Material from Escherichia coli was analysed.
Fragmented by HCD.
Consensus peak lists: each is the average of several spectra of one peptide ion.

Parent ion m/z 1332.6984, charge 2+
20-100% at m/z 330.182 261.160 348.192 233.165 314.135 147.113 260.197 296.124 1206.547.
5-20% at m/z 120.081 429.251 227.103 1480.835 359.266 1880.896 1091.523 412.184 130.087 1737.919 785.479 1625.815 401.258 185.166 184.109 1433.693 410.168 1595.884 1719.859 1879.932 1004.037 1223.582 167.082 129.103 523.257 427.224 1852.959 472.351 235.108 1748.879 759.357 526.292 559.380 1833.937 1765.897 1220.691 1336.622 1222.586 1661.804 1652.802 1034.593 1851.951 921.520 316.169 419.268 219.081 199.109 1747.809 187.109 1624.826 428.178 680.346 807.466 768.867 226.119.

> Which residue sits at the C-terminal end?
Lysine, symbol K.

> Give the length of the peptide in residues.
25 residues long.

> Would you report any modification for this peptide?
Yes. What should be reported: a sodium ion in place of a proton on E20.

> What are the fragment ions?
  147.113 y1
  260.197 y2
  359.266 y3
  472.351 y4
  559.380 y5
  807.466 y7
  921.520 y8
  1034.593 y9
  1220.691 y11
  1480.835 y13
  1595.884 y14
  1852.959 y17
  1004.037 y19 2+
  261.160 b2
  348.192 b3
  129.103 y1-H2O
  130.087 y1-NH3
  330.182 b3-H2O
  429.251 b4-H2O
  526.292 b5-H2O
  233.165 a2
  187.109 int SV
  226.119 int PGA
  235.108 int FS
  412.184 int PGAAD
  120.081 immonium F

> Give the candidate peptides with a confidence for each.
LFSVPNPGAADDFLSVINPESLVIK, carrying a sodium ion in place of a proton (+21.982 Da) at an undetermined site
Match confidence: confident, 99%